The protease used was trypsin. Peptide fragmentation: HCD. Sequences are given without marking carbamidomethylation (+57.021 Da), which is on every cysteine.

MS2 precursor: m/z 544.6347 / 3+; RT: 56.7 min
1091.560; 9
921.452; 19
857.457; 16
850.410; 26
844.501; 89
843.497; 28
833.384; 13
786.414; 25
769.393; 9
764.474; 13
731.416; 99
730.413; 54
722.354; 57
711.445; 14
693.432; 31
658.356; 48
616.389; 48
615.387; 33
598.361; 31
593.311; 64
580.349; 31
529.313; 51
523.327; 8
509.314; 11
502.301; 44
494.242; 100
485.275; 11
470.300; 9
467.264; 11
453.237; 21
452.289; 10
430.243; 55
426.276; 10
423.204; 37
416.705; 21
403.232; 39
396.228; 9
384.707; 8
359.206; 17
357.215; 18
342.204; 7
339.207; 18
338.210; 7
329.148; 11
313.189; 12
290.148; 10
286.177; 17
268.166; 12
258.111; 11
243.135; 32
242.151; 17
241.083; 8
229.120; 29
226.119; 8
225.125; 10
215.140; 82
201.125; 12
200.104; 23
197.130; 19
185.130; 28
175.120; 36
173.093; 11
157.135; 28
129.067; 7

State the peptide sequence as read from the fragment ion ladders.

Taking the precursor at m/z 544.6347 with its charge of 3+, we get a neutral mass of 1630.882 Da.

y series, C-terminal residue first, counted from water plus a proton (19.018):
y1 175.120: +156.102 = R
y3 423.204: +248.084 = a gap (could be M(+15.99) + T, in either order)
y4 494.242: +71.038 = A
y5 593.311: +99.069 = V
y6 722.354: +129.043 = E
y7 850.410: +128.056 = Q
y8 921.452: +71.042 = A
y10 1091.560: +170.108 = a gap (could be A + V, or G + L/I, in either order)
Remaining mass between the last y ion and MH+: 540.33 = an unassigned stretch

Here is the b series, read from the N-terminus and starting from a proton (1.007):
b2 185.130: +184.123 = a gap (could be A + L/I, in either order)
b3 286.177: +101.047 = T
b4 357.215: +71.038 = A
b5 470.300: +113.085 = L/I
b? 598.361: +128.061 = a gap (could be Q, or A + G, in either order)
b? 711.445: +113.084 = L/I

From b 470.300, y 1091.560 and the neutral mass: 71.04 = A
From b 598.361, y 1091.560 and the neutral mass: 57.02 = G

Combined: <gap 184.123>TALAGLAQEVA<gap 248.084>R. These steps give only the mass of each gap. L is written for L/I.

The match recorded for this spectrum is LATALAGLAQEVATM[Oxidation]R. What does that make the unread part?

184.123: LA, 184.121 by calculation
248.084: TM[Oxidation], 248.083 by calculation
Its calculated mass is 1630.871 Da, and the precursor gives 1630.882.

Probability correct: 0.99
Marked peaks:
ion	m/z
a2	157.135
y1	175.120
b2	185.130
int. LAG	242.151
b3-H2O	268.166
b3	286.177
int. LAQ	313.189
int. AQE	329.148
b4-H2O	339.207
b4	357.215
y3-CH4SO	359.206
y7-H2O^2+	416.705
y3	423.204
y4-CH4SO	430.243
b5-H2O	452.289
b5	470.300
y4	494.242
b6-H2O	523.327
y5-CH4SO	529.313
b7-H2O	580.349
y5	593.311
b7	598.361
y6-CH4SO	658.356
b8-H2O	693.432
b8	711.445
y6	722.354
b9-H2O	764.474
y7-CH4SO	786.414
y7-NH3	833.384
y7	850.410
y8-CH4SO	857.457
y8	921.452
y10	1091.560